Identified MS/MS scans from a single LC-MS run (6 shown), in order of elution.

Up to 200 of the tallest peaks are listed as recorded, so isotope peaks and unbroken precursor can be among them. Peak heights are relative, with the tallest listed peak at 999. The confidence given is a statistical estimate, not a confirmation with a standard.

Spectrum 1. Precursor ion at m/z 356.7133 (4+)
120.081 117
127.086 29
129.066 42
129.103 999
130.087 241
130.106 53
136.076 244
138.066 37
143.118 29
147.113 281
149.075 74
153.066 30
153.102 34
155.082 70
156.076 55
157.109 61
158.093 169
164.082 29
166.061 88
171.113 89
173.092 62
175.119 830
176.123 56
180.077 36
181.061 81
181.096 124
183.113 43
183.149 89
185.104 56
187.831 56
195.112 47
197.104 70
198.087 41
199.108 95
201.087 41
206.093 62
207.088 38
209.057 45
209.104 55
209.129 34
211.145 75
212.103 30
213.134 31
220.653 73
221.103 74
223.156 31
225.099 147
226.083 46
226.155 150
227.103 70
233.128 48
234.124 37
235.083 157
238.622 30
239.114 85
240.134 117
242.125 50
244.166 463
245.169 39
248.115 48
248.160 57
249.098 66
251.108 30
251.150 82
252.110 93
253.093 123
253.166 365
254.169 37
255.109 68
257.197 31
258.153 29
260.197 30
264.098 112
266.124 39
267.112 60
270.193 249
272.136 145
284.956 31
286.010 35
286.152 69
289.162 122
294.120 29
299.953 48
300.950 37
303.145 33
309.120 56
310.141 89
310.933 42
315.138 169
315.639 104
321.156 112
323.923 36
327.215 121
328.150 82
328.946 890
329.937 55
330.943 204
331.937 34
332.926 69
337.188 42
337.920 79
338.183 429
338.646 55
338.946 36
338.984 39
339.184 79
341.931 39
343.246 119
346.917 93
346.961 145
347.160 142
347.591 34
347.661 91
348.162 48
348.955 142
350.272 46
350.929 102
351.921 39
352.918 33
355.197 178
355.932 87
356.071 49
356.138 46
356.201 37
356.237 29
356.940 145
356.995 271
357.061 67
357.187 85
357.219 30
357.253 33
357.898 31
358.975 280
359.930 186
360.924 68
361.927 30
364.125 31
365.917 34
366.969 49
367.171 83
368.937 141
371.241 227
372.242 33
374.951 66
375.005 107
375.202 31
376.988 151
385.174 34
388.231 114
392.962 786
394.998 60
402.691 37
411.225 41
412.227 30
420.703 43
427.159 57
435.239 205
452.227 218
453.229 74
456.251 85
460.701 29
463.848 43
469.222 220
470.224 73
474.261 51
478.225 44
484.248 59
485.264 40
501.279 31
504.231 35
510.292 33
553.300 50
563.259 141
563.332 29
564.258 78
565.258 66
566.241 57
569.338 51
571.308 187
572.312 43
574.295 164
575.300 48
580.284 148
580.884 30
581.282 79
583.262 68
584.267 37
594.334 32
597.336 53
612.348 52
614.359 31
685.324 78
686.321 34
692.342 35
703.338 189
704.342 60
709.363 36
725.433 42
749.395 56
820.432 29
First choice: IRTPEKKPTEPK
Confidence: high, 99%
Ion assignments: 127.086 = b_2-NH3++ | 129.103 = y_1-H2O | 130.087 = y_1-NH3 | 130.106 = y_1-H2O 13C | 147.113 = y_1 | 226.155 = y_2-H2O | 244.166 = y_2 | 245.169 = y_2 13C | 253.166 = b_2-NH3 | 254.169 = b_2-NH3 13C | 270.193 = b_2 | 343.246 = a_3 | 355.197 = y_3-H2O | 371.241 = b_3 | 372.242 = b_3 13C | 456.251 = y_4-H2O | 474.261 = y_4 | 553.300 = y_5-H2O | 569.338 = a_5 | 571.308 = y_5 | 572.312 = y_5 13C | 597.336 = b_5 | 725.433 = b_6

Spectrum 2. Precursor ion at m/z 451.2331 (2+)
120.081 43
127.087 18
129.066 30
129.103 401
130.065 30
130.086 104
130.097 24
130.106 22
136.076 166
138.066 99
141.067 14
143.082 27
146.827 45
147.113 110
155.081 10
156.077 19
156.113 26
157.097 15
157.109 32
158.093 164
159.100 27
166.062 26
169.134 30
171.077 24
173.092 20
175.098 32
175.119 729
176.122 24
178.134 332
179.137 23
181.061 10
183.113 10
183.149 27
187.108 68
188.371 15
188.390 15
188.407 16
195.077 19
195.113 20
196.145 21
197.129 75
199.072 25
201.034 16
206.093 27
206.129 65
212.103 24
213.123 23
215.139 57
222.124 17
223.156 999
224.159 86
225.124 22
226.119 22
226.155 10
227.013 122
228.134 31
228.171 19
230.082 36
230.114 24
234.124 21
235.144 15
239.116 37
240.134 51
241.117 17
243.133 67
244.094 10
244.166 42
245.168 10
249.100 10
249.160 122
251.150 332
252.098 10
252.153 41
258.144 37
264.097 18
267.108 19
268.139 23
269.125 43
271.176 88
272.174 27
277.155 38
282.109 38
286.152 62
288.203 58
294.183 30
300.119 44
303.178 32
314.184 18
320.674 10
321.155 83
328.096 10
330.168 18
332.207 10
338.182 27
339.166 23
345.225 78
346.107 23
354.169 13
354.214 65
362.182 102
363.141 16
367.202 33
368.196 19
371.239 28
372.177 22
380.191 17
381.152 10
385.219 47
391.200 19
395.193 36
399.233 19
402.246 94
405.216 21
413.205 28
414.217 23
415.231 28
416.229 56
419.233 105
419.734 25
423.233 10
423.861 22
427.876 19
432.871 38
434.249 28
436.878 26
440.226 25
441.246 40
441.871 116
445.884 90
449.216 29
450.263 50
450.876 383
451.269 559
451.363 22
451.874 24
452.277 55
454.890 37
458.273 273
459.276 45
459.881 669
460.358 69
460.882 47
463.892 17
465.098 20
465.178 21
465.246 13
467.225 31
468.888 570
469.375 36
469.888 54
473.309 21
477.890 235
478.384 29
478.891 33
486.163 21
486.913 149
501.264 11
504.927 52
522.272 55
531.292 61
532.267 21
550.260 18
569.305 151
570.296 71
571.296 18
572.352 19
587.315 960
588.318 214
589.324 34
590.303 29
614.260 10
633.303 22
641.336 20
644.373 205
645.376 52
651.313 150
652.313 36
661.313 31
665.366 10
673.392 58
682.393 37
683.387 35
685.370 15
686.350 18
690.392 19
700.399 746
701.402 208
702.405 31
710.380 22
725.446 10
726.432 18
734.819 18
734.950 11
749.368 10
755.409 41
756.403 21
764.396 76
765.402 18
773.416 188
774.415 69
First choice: HIESM(+15.99)IR
Confidence: high, 98%
Ion assignments: 157.109 = y_1-H2O | 158.093 = y_1-NH3 | 175.119 = y_1 | 176.122 = y_1 13C | 223.156 = a_2 | 224.159 = a_2 13C | 251.150 = b_2 | 252.153 = b_2 13C | 271.176 = y_2-NH3 | 288.203 = y_2 | 330.168 = IES internal | 362.182 = b_3-H2O | 371.239 = y_3-CH4SO | 380.191 = b_3 | 419.233 = prec-CH4SO++ | 419.734 = prec-CH4SO++ 13C | 449.216 = b_4-H2O | 458.273 = y_4-CH4SO | 459.276 = y_4-CH4SO 13C | 467.225 = b_4 | 522.272 = y_4 | 550.260 = b_5-CH4SO | 587.315 = y_5-CH4SO | 588.318 = y_5-CH4SO 13C | 589.324 = y_5-CH4SO 13C2 | 614.260 = b_5 | 633.303 = y_5-H2O | 651.313 = y_5 | 652.313 = y_5 13C | 700.399 = y_6-CH4SO | 701.402 = y_6-CH4SO 13C | 702.405 = y_6-CH4SO 13C2 | 764.396 = y_6 | 765.402 = y_6 13C

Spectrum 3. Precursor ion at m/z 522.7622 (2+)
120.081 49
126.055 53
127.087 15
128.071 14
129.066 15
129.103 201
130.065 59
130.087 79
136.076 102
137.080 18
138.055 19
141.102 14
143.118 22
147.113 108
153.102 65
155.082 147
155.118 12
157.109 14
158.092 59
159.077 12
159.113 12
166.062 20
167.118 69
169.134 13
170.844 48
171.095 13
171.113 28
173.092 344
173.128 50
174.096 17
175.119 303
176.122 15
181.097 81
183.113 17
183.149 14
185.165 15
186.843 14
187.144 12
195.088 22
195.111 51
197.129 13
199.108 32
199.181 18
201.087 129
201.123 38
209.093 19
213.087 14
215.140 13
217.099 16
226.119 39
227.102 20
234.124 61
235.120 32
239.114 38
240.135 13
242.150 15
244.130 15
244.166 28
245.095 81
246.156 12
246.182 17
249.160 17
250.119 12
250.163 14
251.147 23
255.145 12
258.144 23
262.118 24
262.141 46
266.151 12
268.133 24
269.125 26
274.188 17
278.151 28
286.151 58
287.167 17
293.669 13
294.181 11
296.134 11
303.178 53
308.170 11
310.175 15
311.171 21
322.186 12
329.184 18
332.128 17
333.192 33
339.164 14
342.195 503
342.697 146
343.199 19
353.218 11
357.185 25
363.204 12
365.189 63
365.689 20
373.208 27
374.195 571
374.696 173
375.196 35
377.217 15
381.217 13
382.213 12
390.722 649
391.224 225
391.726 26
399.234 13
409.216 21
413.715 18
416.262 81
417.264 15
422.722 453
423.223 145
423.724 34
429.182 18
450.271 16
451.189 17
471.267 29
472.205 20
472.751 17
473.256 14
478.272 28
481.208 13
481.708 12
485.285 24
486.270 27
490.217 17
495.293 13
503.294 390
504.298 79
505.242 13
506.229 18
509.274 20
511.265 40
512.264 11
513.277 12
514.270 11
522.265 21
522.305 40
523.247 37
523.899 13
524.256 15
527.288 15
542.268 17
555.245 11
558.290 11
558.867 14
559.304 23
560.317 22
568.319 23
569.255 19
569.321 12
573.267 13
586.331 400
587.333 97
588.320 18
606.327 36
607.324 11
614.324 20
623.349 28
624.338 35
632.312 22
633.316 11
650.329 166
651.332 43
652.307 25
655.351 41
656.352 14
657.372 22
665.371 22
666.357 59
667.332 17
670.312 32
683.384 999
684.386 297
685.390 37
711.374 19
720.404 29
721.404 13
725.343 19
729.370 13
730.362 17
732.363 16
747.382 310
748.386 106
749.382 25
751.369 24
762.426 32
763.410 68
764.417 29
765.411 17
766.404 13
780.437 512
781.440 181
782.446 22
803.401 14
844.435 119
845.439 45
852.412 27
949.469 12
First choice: AEPPM(+15.99)SLQR
Confidence: high, 99%
Ion assignments: 157.109 = y_1-H2O | 158.092 = y_1-NH3 | 173.092 = a_2 | 174.096 = a_2 13C | 175.119 = y_1 | 176.122 = y_1 13C | 201.087 = b_2 | 286.151 = y_2-NH3 | 303.178 = y_2 | 311.171 = SLQ-H2O internal | 329.184 = SLQ internal | 332.128 = PM(+15.99)S internal | 342.195 = y_6-CH4SO++ | 342.697 = y_6-CH4SO++ 13C | 343.199 = y_6-CH4SO++ 13C2 | 365.189 = y_6-H2O++ | 365.689 = y_6-H2O++ 13C | 374.195 = y_6++ | 374.696 = y_6++ 13C | 375.196 = y_6++ 13C2 | 390.722 = y_7-CH4SO++ | 391.224 = y_7-CH4SO++ 13C | 391.726 = y_7-CH4SO++ 13C2 | 399.234 = y_3-NH3 | 413.715 = y_7-H2O++ | 416.262 = y_3 | 417.264 = y_3 13C | 422.722 = y_7++ | 423.223 = y_7++ 13C | 423.724 = y_7++ 13C2 | 429.182 = PPM(+15.99)S internal | 485.285 = y_4-H2O | 486.270 = y_4-NH3 | 503.294 = y_4 | 504.298 = y_4 13C | 542.268 = PPM(+15.99)SL internal | 573.267 = PM(+15.99)SLQ internal | 586.331 = y_5-CH4SO | 587.333 = y_5-CH4SO 13C | 650.329 = y_5 | 651.332 = y_5 13C | 683.384 = y_6-CH4SO | 684.386 = y_6-CH4SO 13C | 685.390 = y_6-CH4SO 13C2 | 729.370 = y_6-H2O | 730.362 = y_6-NH3 | 747.382 = y_6 | 748.386 = y_6 13C | 780.437 = y_7-CH4SO | 781.440 = y_7-CH4SO 13C | 782.446 = y_7-CH4SO 13C2 | 844.435 = y_7 | 845.439 = y_7 13C

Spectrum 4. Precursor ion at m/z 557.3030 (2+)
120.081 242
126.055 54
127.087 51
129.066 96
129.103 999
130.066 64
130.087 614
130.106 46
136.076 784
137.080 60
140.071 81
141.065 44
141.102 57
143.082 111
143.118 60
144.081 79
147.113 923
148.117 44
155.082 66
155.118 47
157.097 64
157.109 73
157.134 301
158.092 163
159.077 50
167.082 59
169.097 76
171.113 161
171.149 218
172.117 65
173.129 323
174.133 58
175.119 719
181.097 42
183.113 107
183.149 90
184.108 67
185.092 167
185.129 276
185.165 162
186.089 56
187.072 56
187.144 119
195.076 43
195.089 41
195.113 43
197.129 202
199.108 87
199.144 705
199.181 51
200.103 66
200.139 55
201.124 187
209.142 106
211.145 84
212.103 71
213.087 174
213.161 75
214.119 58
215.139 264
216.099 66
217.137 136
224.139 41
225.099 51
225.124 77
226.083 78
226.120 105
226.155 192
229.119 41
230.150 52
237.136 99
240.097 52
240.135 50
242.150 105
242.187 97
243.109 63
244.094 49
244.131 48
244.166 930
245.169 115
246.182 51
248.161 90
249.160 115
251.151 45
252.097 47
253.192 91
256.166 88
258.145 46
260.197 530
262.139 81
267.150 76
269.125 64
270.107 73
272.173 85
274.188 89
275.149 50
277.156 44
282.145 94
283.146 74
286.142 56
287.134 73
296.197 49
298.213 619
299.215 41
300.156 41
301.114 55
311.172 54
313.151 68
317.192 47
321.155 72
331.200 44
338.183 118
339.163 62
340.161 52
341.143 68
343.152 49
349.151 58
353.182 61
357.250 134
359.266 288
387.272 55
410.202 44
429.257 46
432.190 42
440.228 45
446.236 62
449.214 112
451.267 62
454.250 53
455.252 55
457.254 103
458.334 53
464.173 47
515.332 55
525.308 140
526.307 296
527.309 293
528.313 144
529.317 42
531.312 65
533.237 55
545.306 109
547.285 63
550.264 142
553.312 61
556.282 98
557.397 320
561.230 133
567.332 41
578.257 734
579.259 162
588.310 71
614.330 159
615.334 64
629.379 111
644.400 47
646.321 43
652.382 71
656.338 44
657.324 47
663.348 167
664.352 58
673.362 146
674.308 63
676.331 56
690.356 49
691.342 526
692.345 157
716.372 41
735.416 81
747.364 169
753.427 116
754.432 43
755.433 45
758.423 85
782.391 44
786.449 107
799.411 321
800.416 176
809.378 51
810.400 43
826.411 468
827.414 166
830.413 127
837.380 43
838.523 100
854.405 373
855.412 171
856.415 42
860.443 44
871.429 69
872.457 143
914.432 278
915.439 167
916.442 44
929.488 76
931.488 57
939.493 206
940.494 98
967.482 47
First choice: RYEEIYLK
Confidence: high, 98%
Ion assignments: 129.103 = y_1-H2O | 130.087 = y_1-NH3 | 130.106 = y_1-H2O 13C | 136.076 = immonium Y | 137.080 = immonium Y 13C | 147.113 = y_1 | 148.117 = y_1 13C | 242.187 = y_2-H2O | 260.197 = y_2 | 432.190 = b_3-NH3 | 449.214 = b_3 | 550.264 = a_4 | 561.230 = b_4-NH3 | 578.257 = b_4 | 579.259 = b_4 13C | 663.348 = a_5 | 664.352 = a_5 13C | 691.342 = b_5 | 692.345 = b_5 13C | 826.411 = a_6 | 827.414 = a_6 13C | 837.380 = b_6-NH3 | 854.405 = b_6 | 855.412 = b_6 13C | 856.415 = b_6 13C2 | 939.493 = a_7 | 940.494 = a_7 13C | 967.482 = b_7
Probable second peptide in the scan: TPDGQYIYR/2 at m/z 556.77, with 175.119 = y_1 | 199.108 = b_2 | 338.183 = y_2 | 451.267 = y_3 | 614.330 = y_4 | 799.411 = y_6 | 914.432 = y_7

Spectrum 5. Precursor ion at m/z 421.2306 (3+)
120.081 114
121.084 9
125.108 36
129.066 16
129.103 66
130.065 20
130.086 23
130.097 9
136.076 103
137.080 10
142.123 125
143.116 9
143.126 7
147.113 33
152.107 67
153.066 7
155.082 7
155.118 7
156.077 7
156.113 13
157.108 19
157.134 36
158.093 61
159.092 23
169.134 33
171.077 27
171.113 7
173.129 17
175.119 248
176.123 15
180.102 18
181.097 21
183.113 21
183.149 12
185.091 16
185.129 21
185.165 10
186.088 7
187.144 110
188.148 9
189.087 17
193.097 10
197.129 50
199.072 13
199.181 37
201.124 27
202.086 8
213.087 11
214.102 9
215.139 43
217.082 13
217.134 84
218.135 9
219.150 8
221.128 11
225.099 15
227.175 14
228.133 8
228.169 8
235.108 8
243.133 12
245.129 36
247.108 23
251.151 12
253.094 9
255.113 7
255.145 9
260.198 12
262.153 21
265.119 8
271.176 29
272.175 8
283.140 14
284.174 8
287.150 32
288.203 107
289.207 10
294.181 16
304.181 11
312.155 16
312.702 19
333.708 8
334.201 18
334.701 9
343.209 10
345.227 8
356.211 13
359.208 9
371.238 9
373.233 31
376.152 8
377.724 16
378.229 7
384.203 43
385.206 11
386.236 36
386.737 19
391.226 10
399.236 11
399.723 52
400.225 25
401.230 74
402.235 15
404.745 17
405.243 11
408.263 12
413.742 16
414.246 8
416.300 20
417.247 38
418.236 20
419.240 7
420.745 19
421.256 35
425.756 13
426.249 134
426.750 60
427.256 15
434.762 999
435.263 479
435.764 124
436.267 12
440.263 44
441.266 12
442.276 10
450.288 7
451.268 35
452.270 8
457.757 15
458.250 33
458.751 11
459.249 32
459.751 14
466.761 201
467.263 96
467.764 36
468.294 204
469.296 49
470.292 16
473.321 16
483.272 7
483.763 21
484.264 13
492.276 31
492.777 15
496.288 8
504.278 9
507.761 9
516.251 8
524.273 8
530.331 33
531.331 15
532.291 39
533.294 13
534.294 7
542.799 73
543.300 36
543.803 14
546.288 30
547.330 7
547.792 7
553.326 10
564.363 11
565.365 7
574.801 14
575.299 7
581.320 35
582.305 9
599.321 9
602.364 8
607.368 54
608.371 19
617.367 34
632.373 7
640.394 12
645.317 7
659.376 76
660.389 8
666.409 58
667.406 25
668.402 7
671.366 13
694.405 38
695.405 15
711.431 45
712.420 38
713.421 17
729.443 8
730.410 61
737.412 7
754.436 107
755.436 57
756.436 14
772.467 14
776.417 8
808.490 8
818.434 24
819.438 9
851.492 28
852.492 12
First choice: LTDPFRPM(+15.99)LR
Confidence: high, 99%
Ion assignments: 120.081 = immonium F | 121.084 = immonium F 13C | 157.108 = y_1-H2O | 158.093 = y_1-NH3 | 175.119 = y_1 | 176.123 = y_1 13C | 187.144 = a_2 | 188.148 = a_2 13C | 197.129 = b_2-H2O | 215.139 = b_2 | 271.176 = y_2-NH3 | 288.203 = y_2 | 289.207 = y_2 13C | 312.155 = b_3-H2O | 371.238 = y_3-CH4SO | 386.236 = y_6-CH4SO++ | 386.737 = y_6-CH4SO++ 13C | 401.230 = PFR internal | 402.235 = PFR internal 13C | 418.236 = y_6++ | 434.762 = y_7-CH4SO++ | 435.263 = y_7-CH4SO++ 13C | 435.764 = y_7-CH4SO++ 13C2 | 436.267 = y_7-CH4SO++ 13C3 | 458.250 = y_7-NH3++ | 458.751 = y_7-NH3++ 13C | 466.761 = y_7++ | 467.263 = y_7++ 13C | 467.764 = y_7++ 13C2 | 468.294 = y_4-CH4SO | 469.296 = y_4-CH4SO 13C | 492.276 = y_8-CH4SO++ | 492.777 = y_8-CH4SO++ 13C | 524.273 = y_8++ | 532.291 = y_4 | 533.294 = y_4 13C | 534.294 = y_4 13C2 | 542.799 = y_9-CH4SO++ | 543.300 = y_9-CH4SO++ 13C | 543.803 = y_9-CH4SO++ 13C2 | 574.801 = y_9++ | 575.299 = y_9++ 13C | 645.317 = PFRPM(+15.99) internal | 671.366 = y_5-NH3 | 818.434 = y_6-NH3 | 819.438 = y_6-NH3 13C

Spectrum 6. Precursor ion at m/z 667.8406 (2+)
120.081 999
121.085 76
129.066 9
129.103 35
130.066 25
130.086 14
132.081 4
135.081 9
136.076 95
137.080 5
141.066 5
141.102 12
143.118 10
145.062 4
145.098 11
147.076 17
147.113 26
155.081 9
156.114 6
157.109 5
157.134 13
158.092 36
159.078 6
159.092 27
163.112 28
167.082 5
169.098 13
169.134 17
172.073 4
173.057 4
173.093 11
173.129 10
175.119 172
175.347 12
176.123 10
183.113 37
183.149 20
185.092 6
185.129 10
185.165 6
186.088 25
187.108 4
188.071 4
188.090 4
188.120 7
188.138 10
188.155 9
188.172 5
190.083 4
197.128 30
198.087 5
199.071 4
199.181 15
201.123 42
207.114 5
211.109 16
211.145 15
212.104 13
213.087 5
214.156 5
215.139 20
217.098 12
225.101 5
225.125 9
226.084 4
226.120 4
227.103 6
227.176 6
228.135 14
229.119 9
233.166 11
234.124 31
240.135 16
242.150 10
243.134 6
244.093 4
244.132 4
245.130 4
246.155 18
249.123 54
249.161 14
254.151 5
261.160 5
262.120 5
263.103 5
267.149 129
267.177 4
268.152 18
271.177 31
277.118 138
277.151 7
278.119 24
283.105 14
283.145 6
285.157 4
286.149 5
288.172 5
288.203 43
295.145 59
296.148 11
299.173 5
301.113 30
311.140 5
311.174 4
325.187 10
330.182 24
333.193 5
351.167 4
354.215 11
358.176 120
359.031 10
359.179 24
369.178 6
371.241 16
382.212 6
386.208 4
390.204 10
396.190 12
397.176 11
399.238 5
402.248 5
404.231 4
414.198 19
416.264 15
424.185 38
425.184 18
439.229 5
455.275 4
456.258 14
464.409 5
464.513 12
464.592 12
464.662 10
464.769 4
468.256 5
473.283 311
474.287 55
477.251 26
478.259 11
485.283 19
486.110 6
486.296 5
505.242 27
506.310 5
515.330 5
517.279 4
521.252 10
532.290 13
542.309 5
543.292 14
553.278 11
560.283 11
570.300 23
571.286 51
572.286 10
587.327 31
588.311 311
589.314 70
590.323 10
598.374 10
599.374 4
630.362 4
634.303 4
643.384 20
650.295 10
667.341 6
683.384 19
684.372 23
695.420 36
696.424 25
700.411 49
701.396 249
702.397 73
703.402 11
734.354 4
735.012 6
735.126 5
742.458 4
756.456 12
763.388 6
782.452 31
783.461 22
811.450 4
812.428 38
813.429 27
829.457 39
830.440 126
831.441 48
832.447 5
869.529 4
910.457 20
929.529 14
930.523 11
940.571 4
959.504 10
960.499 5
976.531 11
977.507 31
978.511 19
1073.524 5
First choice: GAPRTSLFENDK
Confidence: fairly high, 90%
Ion assignments: 120.081 = immonium F | 121.085 = immonium F 13C | 129.066 = b_2 | 129.103 = y_1-H2O | 130.086 = y_1-NH3 | 147.113 = y_1 | 226.120 = b_3 | 244.132 = y_2-H2O | 333.193 = b_7-H2O++ | 358.176 = y_3-H2O | 359.179 = y_3-H2O 13C | 390.204 = LFE internal | 553.278 = b_6-NH3 | 570.300 = b_6 | 683.384 = b_7 | 702.397 = PRTSLF internal | 703.402 = PRTSLF internal 13C | 812.428 = b_8-H2O | 813.429 = b_8-H2O 13C | 830.440 = b_8 | 831.441 = b_8 13C | 832.447 = b_8 13C2 | 959.504 = b_9 | 960.499 = b_9 13C | 1073.524 = b_10

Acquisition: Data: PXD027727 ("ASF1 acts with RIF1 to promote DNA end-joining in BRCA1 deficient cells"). The sample was taken from Homo sapiens. Conditions of this sample: strain: HEK293T; material: cells; genotype: overexpression of SFB-tagged ASF1A; treatment: bait: SFB-ASF1A; extract: tandem affinity purification. For digestion, trypsin was used. The instrument was Q Exactive HF, and the fragmentation method was HCD.